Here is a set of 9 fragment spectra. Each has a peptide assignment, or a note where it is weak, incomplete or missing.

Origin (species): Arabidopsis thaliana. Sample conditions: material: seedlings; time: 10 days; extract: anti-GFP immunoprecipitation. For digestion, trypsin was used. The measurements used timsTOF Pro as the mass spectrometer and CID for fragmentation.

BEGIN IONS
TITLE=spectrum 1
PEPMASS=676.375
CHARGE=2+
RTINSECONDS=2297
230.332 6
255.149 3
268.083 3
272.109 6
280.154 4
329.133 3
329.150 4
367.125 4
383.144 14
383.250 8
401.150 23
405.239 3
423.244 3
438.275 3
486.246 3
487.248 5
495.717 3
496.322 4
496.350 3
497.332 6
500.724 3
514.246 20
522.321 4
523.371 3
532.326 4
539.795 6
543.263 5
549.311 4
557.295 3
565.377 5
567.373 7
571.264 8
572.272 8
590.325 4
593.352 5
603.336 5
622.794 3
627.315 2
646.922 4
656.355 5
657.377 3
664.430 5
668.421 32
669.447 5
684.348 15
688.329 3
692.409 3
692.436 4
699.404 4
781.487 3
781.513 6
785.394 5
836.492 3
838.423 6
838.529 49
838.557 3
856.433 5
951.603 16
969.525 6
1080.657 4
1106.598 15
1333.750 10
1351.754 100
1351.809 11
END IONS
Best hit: C[+39.9949]KELGITAIHVK
Confidence in the match: 75%
Explained peaks: 272.11: b2, 383.14: b3-H2O, 383.25: y3, 401.15: b3, 486.25: a4, 496.32: y4, 514.25: b4, 532.33: y10-NH3(2+), 543.26: a5, 567.37: y5, 571.26: b5, 603.34: b11(2+), 656.36: a6, 668.42: y6, 684.35: b6, 781.49: y7, 785.39: b7, 838.42: b8-H2O, 838.53: y8, 856.43: b8, 951.60: y9, 969.53: b9, 1080.66: y10, 1106.60: b10, 1351.75: precursor

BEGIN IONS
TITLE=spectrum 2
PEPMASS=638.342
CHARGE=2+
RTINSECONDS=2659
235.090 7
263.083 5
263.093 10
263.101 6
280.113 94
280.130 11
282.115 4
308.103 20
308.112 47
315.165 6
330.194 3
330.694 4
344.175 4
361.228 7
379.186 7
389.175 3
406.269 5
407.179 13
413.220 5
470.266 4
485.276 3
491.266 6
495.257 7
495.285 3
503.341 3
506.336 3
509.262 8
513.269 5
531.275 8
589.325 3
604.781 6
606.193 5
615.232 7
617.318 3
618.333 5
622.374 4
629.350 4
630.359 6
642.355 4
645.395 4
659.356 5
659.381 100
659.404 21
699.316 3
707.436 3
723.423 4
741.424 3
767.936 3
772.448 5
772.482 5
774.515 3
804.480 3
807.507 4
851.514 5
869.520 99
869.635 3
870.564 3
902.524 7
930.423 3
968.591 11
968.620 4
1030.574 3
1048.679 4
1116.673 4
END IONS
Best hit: C[+57.0215]FVPIPGSGLTK
Confidence in the match: 75%
Explained peaks: 280.11: a2, 308.11: b2, 330.19: y7(2+), 379.19: a3, 407.18: b3, 513.27: int. PGSGLT, 589.33: a5, 617.32: b5, 629.35: precursor-H2O(2+), 642.36: y7-NH3, 659.38: y7, 851.51: y9-H2O, 869.52: y9, 968.59: y10

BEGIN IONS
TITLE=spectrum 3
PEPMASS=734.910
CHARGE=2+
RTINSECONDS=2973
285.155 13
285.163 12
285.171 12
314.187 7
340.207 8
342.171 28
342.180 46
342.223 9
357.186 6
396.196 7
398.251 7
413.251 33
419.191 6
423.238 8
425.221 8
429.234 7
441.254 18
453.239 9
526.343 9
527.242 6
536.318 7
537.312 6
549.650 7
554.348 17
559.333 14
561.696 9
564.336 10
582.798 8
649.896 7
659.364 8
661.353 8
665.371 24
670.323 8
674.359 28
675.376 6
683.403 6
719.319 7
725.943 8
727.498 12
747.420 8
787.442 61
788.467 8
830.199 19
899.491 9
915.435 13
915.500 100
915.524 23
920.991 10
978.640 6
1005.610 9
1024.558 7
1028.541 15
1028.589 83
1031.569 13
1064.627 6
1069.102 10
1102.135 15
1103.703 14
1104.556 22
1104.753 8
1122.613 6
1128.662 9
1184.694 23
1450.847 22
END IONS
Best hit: [+57.0215]-GGIGVIQIDEAALR
Confidence in the match: 30%
Explained peaks: 285.16: b3, 314.19: a4, 342.18: b4, 342.22: y3-NH3, 413.25: y4-NH3, 423.24: b5-H2O, 441.25: b5, 526.34: a6, 536.32: b6-H2O, 554.35: b6, 559.33: y5, 564.34: y10(2+), 665.37: b7-NH3, 674.36: y6, 787.44: y7, 915.50: y8, 1028.59: y9, 1184.69: y11

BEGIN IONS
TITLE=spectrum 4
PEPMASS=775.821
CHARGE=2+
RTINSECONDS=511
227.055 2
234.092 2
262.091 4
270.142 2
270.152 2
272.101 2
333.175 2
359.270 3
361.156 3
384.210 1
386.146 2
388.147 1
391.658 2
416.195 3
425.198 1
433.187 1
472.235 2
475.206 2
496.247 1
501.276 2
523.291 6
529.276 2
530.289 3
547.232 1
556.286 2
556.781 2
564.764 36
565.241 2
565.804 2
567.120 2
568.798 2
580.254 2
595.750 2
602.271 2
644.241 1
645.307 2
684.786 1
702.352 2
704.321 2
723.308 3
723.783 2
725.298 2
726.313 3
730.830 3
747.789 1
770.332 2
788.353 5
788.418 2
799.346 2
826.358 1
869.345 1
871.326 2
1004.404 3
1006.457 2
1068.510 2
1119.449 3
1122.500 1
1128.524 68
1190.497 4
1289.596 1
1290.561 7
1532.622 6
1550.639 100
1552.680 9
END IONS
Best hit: TC[+57.0215]VADESHAGC[+57.0215]EKS
Confidence in the match: 75%
Explained peaks: 234.09: a2, 262.09: b2, 361.16: b3, 547.23: b5, 580.25: y5, 595.75: y11(2+), 723.31: b13(2+), 725.30: y13(2+), 770.33: y7-H2O, 788.35: y7, 1004.40: y9, 1119.45: y10, 1190.50: y11, 1550.64: precursor

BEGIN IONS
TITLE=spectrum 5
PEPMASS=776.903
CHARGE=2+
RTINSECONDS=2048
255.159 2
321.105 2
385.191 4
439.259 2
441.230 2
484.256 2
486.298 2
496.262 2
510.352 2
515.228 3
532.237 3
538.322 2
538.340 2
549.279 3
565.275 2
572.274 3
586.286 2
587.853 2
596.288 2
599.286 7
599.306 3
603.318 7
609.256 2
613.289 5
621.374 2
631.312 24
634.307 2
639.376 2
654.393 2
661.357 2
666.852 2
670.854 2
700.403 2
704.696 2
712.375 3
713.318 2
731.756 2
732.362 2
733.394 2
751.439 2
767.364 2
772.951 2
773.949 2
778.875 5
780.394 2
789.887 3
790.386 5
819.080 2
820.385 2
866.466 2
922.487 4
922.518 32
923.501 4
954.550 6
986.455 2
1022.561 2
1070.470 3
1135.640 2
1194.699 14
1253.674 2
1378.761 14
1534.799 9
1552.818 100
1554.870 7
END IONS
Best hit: SSKDNVPLIDVTQH
Confidence in the match: 90%
Theoretical neutral mass: 1551.7893 Da; Share of listed intensity explained: 59%; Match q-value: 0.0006; Protein: Large ribosomal subunit protein uL15y (RPL27AB, Q9LR33)
Explained peaks: 385.19: y3, 484.26: y4, 532.24: b5, 599.29: y5, 603.32: a6, 631.31: b6, 712.38: y6, 733.39: y13(2+), 922.52: y8, 954.55: b9, 1135.64: y10, 1378.76: y12, 1552.82: precursor

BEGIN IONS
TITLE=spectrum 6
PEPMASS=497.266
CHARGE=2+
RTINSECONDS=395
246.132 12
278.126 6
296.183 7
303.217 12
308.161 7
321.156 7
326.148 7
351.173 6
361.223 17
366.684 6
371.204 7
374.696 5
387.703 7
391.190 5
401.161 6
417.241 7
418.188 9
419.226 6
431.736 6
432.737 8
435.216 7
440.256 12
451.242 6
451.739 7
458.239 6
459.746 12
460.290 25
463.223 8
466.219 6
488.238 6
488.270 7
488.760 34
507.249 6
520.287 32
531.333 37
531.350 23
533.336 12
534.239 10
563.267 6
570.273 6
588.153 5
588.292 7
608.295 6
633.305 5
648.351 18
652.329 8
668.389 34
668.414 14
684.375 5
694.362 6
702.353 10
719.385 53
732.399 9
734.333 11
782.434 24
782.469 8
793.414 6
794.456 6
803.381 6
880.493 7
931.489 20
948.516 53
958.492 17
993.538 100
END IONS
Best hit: [+57.0215]-GPNHAVVSR
Confidence in the match: 60%
Explained peaks: 326.15: b3, 361.22: y3, 431.74: y8-NH3(2+), 460.29: y4, 488.27: precursor-H2O(2+), 488.76: precursor-NH3(2+), 531.33: y5, 534.24: b5, 668.39: y6, 782.43: y7

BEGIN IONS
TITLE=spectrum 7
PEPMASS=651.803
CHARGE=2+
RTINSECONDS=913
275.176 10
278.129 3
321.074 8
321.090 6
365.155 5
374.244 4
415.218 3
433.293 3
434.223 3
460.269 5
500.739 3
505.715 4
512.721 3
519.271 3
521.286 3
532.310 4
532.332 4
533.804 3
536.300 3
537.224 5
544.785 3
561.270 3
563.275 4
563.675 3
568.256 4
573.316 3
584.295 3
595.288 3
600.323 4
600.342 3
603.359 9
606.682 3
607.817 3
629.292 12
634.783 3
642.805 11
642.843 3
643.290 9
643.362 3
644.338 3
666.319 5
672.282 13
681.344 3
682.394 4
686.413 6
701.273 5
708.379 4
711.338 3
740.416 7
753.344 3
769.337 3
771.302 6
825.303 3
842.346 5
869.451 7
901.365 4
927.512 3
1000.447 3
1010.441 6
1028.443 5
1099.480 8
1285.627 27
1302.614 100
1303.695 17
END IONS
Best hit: no confident match

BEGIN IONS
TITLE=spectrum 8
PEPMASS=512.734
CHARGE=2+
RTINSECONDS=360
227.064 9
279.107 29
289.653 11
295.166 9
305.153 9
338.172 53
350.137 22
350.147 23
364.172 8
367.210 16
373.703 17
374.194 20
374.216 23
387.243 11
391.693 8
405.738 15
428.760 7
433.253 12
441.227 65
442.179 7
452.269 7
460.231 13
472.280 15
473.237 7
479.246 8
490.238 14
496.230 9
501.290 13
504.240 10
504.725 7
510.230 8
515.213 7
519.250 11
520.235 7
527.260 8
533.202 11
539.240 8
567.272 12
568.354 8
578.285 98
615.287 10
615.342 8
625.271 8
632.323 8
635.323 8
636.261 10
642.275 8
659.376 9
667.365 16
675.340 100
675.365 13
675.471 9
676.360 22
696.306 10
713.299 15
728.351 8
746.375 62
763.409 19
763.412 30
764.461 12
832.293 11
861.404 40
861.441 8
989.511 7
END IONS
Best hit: YDAPHEHR
Confidence in the match: 99%
Theoretical neutral mass: 1023.4522 Da; Share of listed intensity explained: 41%; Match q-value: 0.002
Explained peaks: 338.17: y5(2+), 350.14: b3, 441.23: y3, 578.29: y4, 675.34: y5, 713.30: b6, 746.38: y6, 861.40: y7

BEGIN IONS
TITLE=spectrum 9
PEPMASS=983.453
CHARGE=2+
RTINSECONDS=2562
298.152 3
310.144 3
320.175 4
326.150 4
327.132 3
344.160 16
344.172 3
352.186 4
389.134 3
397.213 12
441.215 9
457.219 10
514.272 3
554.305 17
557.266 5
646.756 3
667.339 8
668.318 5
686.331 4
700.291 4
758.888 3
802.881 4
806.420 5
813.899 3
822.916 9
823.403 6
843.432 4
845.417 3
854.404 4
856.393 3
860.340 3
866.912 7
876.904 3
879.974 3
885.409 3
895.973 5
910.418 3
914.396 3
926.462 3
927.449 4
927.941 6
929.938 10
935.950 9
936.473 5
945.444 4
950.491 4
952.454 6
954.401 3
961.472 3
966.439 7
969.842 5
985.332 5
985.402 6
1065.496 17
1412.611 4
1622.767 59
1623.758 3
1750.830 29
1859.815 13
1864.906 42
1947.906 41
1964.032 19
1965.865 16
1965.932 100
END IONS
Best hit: SQGAEEFKHEITE[+57.0215]TM[+15.9949]R
Confidence in the match: 35%
Explained peaks: 326.15: b4-H2O, 327.13: b4-NH3, 344.16: b4, 802.88: y12-H2O(2+), 823.40: y6, 866.91: y14-H2O(2+), 952.45: y7, 1622.77: y12, 1623.76: y12 iso1, 1750.83: y14, 1965.93: precursor